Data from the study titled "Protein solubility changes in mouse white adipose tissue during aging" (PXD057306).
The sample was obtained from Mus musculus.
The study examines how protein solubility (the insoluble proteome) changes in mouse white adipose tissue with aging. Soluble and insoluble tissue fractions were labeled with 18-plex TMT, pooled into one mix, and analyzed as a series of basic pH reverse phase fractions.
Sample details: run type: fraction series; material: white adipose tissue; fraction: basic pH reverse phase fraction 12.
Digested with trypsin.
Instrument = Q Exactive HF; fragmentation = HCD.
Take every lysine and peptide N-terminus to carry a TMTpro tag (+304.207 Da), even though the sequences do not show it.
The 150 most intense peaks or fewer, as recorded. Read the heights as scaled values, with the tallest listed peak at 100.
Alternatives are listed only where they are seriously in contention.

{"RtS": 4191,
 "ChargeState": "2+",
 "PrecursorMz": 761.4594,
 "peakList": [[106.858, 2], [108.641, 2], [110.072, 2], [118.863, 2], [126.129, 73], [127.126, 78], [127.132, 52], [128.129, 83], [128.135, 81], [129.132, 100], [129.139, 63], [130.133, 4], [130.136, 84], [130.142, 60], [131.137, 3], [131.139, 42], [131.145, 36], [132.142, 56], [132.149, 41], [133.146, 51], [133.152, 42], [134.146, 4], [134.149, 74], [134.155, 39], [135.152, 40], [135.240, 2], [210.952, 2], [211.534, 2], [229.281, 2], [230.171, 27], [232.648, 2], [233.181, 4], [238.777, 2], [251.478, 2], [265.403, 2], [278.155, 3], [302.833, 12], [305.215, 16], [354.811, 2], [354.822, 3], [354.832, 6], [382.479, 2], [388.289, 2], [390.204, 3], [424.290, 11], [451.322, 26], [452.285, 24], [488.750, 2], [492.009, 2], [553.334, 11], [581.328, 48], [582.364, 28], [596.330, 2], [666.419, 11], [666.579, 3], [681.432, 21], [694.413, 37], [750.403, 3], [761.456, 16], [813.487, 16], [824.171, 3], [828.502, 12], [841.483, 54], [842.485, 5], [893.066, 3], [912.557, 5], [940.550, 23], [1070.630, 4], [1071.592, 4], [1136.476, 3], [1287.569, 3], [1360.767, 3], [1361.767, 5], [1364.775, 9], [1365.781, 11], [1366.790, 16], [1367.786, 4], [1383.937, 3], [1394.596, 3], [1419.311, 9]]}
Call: FELFVMK, near certain, 99%
Formula: C61[13C]14H118N10[15N]4O16S
Calculated monoisotopic mass: 1520.8922 Da
Precursor error: +7.9 ppm
Source protein: Lysine--tRNA ligase (Kars1, Q99MN1)
Location: 484-490
Protein's organism: Mus musculus
Measured neutral mass: 1520.904 Da
Residues whose order the peaks leave open: none
Ions assigned: reporter at 129.132, reporter at 130.136, reporter at 128.129, reporter at 128.135, reporter at 127.126, reporter at 134.149, reporter at 126.129, reporter at 129.139, reporter at 130.142, reporter at 132.142, b4 at 841.483, reporter at 127.132, reporter at 133.146, b2 at 581.328, reporter at 131.139, reporter at 133.152, reporter at 132.149, reporter at 135.152, reporter at 134.155, b3 at 694.413, reporter at 131.145, y2 at 582.364, y1 at 451.322, b1 at 452.285, b5 at 940.550, y3 at 681.432, cleaved tag at 305.215, precursor++ at 761.456, a4 at 813.487, y4 at 828.502, a2 at 553.334, a3 at 666.419, a1 at 424.290, a5 at 912.557, b4 M+1 at 842.485, b6 at 1071.592, reporter at 134.146, y6 at 1070.630, reporter at 130.133, ELF internal at 390.204, reporter at 131.137